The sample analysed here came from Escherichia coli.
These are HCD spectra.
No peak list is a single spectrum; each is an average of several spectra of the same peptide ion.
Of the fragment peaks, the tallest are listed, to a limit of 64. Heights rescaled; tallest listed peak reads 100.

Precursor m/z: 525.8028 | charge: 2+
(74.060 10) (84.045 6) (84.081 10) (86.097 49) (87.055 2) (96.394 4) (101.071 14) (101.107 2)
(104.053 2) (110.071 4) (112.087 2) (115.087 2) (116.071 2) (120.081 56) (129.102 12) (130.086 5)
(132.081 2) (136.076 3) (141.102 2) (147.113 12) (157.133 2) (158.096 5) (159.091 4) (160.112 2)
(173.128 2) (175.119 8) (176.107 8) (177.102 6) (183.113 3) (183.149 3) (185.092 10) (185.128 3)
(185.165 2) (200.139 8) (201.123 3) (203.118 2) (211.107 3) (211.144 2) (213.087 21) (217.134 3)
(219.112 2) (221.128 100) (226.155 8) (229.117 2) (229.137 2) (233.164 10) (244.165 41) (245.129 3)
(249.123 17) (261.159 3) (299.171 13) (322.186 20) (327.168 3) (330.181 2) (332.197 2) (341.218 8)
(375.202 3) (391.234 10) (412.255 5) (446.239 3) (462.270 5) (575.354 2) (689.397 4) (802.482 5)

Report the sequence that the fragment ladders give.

Precursor at m/z 525.8028 and 2+, hence neutral mass 1049.591 Da.

The y ions, taken from the C-terminus, build up from water plus a proton (19.018):
y1 147.113: +128.095 = K
y2 244.165: +97.052 = P
y3 391.234: +147.069 = F
y4 462.270: +71.036 = A
y5 575.354: +113.084 = L/I
y6 689.397: +114.043 = N
y7 802.482: +113.085 = L/I
Spacing between the final y ion and MH+: 248.12 = maybe F + T; order not shown

These steps get as far as <gap 248.12>LNLAFPK, leaving the gaps open. Mass does not tell L from I, so L stands for either.

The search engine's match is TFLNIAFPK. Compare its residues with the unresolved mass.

248.12 = TF (calculated 248.116)
The whole peptide comes to 1049.591 Da, against 1049.591 measured.

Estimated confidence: 99%
Peak annotations:
a1+ 74.060
K-NH3 immonium 84.081
L/I immonium 86.097
N immonium 87.055
K immonium 101.107
F immonium 120.081
y1-H2O+ 129.102
y1-NH3+ 130.086
y1+ 147.113
internal-IA-CO 157.133
internal-IA 185.128
internal-FP-CO 217.134
internal-AF 219.112
a2+ 221.128
y2-H2O+ 226.155
internal-FL-CO 233.164
y2+ 244.165
internal-FP 245.129
b2+ 249.123
internal-FL 261.159
internal-NIA 299.171
internal-IAF 332.197
internal-LNI 341.218
internal-FLN 375.202
y3+ 391.234
internal-LNIA 412.255
internal-NIAF 446.239
y4+ 462.270
y5+ 575.354
y6+ 689.397
y7+ 802.482